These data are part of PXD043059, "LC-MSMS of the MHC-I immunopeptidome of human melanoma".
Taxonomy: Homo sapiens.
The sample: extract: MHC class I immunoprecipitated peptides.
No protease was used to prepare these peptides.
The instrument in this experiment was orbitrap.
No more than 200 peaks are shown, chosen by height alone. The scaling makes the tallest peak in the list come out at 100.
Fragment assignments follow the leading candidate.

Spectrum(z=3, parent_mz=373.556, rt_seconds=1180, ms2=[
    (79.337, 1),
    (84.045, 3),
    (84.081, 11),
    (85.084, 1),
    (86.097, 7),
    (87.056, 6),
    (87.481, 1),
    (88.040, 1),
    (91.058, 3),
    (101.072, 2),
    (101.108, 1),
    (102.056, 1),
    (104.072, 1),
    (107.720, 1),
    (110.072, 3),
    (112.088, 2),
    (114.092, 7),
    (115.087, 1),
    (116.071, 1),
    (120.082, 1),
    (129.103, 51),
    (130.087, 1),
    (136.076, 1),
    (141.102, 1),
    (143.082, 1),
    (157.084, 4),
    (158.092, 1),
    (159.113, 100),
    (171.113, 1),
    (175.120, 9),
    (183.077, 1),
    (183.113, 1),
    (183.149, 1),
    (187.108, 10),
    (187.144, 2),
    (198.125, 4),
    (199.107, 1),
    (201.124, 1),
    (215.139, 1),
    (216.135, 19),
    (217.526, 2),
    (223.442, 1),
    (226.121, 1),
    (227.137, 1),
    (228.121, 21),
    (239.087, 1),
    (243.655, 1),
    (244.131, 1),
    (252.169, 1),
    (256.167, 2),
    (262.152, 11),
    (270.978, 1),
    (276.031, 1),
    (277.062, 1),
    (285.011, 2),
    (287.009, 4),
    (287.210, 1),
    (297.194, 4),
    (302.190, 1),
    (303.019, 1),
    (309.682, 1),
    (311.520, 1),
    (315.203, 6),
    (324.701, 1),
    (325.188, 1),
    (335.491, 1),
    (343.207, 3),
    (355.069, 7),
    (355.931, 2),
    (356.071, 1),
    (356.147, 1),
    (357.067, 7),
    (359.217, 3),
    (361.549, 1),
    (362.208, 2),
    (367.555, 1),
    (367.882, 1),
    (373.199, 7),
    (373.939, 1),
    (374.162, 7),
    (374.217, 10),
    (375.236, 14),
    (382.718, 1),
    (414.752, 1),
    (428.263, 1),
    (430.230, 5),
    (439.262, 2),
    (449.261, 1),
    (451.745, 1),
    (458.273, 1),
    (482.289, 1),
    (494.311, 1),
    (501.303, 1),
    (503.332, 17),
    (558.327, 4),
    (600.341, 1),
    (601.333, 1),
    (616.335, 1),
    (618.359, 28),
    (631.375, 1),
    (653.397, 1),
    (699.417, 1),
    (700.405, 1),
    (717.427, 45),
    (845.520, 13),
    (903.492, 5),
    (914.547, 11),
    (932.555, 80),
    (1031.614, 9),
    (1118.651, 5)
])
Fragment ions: y1 +R (175.120), y2 +S (262.152), y3 +I (375.236), y4 +K (503.332), y4++ (252.169), y5 +D (618.359), y5++ (309.682), y6 +V (717.427), y6++ (359.217), y7 +K (845.520), y8 +S (932.555), b2 +SV (187.108), b5 +SKV (501.303), b6 +D (616.335), y1-NH3 (158.092), y4-NH3++ (243.655), y5-NH3 (601.333), y6-H2O (699.417), y6-NH3 (700.405), y7-NH3++ (414.752), y8-H2O (914.547), a2 (159.113), p-H2O+++ (367.555), p-NH3+++ (367.882), p (1118.651), int(IS-H2O) (183.113), int(SK-H2O) (198.125), int(IS) (201.124), int(SK) (216.135), int(DK) (244.131), int(VSK-H2O) (297.194), int(VSK) (315.203), int(SKVD) (430.230), imm K-NH3 (84.081), imm L/I (86.097), imm D (88.040), imm K (101.108), imm R-NH3 (112.088), imm K-NH3 isotope (85.084)
Top hit: SVSKVDKISR (99%)
Chemical formula: C47H87N15O16
Monoisotopic mass: 1117.6455 Da
Matched intensity: 67%
Bonds covered: 8 of 9
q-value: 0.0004
From protein: Gamma-aminobutyric acid receptor subunit alpha-3 (GABRA3, P34903)
Residues: 451-460
Organism: Homo sapiens
Precursor neutral mass: 1117.646 Da
Order taken from the database: S1-V2